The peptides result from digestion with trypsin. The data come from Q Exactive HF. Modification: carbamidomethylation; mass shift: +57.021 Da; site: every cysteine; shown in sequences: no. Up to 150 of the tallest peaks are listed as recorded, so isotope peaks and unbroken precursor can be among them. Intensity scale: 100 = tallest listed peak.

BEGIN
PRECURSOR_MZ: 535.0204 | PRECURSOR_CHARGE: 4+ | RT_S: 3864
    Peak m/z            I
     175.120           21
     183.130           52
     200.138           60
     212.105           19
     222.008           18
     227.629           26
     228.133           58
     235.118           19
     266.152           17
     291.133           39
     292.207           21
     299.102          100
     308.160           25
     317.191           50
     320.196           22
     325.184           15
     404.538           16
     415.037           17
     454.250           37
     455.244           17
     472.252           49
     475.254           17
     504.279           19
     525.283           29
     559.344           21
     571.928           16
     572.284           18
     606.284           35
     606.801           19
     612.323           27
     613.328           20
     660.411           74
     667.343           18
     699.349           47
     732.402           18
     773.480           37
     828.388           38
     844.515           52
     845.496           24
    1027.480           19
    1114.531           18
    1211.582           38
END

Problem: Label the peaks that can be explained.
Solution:
- 175.120: y1 +R
- 317.191: y3 +AA
- 454.250: y4 +H
- 227.629: y4 2+
- 525.283: y5 +A
- 612.323: y6 +S
- 699.349: y7 +S
- 828.388: y8 +E
- 1027.480: y10 +AQ
- 1114.531: y11 +S
- 1211.582: y12 +P
- 606.284: y12 2+
- 404.538: y12 3+
- 571.928: y16 3+
- 212.105: b2 +NP
- 325.184: b3 +I
- 308.160: b3-NH3
- 613.328: y6 iso1

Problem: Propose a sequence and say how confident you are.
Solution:
* NPIVFAFHPSAQESSAHAAR, probability 99%

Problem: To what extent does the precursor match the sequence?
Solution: The mass error is +1.1 ppm, as the calculated m/z is 535.0198.